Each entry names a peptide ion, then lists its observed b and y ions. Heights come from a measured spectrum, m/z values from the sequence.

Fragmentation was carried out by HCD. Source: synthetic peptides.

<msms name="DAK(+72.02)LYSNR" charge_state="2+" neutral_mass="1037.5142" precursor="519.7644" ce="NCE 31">
<mz>175.119 187.071 270.132 289.162 326.674 376.194 387.187 426.732 462.251 500.271 539.257 652.341 663.335 750.367 852.457</mz>
<intensity>11 13 1 5 1 30 75 15 1 4 89 100 1 1 19</intensity>
<assignment>"y1" "b2" "y4++" "y2" "y5++" "y3" "b3" "y6++" "y7++" "b4" "y4" "y5" "b5" "b6" "y6"</assignment>
</msms>

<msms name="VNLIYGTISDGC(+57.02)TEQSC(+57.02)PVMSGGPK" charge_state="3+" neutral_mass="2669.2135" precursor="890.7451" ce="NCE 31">
<mz>147.113 214.119 244.166 301.187 327.203 338.178 358.208 386.705 440.287 445.241 466.720 574.265 576.281 603.350 675.349 761.419 772.402 855.350 932.433 955.408 961.535 1019.465 1034.443 1076.562 1115.974 1133.584 1147.523 1276.566 1293.614 1377.614 1537.644 1594.666 1709.693 1909.809</mz>
<intensity>6 96 12 15 100 2 25 12 20 39 4 3 29 15 11 5 80 1 21 2 1 35 1 1 1 1 23 6 1 6 1 1 1 1</intensity>
<assignment>"y1" "b2" "y2" "y3" "b3" "y7++" "y4" "y8++" "b4" "y5" "y9++" "y11++" "y6" "b5" "y7" "b7" "y8" "y16++" "y9" "y18++" "b9" "y10" "y20++" "b10" "y21++" "b11" "y11" "y12" "b12" "y13" "y14" "y15" "y16" "y18"</assignment>
</msms>

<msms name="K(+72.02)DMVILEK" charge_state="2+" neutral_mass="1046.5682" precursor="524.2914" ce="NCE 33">
<mz>147.113 276.155 316.150 389.239 447.191 502.324 546.259 601.392 659.343 732.432 847.459</mz>
<intensity>74 51 87 88 73 54 31 30 18 75 100</intensity>
<assignment>"y1" "y2" "b2" "y3" "b3" "y4" "b4" "y5" "b5" "y6" "y7"</assignment>
</msms>

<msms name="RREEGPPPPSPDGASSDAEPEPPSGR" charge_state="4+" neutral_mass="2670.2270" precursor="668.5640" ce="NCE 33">
<mz>157.108 175.119 208.616 232.140 257.143 313.210 314.662 319.172 370.190 411.714 416.225 458.225 460.241 481.904 508.767 510.915 513.278 552.283 571.295 628.316 642.321 650.294 658.323 686.834 720.326 722.352 739.373 765.868 809.384 828.361 866.898 868.416 902.416 939.453 966.938 1079.985</mz>
<intensity>1 7 3 1 42 3 1 2 30 4 15 2 4 6 2 5 100 24 3 1 5 2 48 24 2 40 99 12 4 2 93 12 29 4 61 7</intensity>
<assignment>"b2++" "y1" "y4++" "y2" "y5++" "b2" "b5++" "y3" "y7++" "b7++" "y4" "b13+++" "b8++" "b14+++" "b9++" "b15+++" "y5" "b10++" "b4" "b5" "y6" "y13++" "b12++" "b13++" "b21+++" "b14++" "y7" "b15++" "b16++" "y17++" "b17++" "y8" "b18++" "y9" "b19++" "b21++"</assignment>
</msms>

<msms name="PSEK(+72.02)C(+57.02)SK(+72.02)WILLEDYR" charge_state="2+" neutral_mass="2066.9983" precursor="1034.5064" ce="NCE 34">
<mz>175.119 185.092 314.135 338.182 453.209 514.251 582.252 695.336 808.420 921.504 1107.583 1307.699 1394.731</mz>
<intensity>24 11 12 100 12 21 17 26 46 36 47 19 35</intensity>
<assignment>"y1" "b2" "b3" "y2" "y3" "b4" "y4" "y5" "y6" "y7" "y8" "y9" "y10"</assignment>
</msms>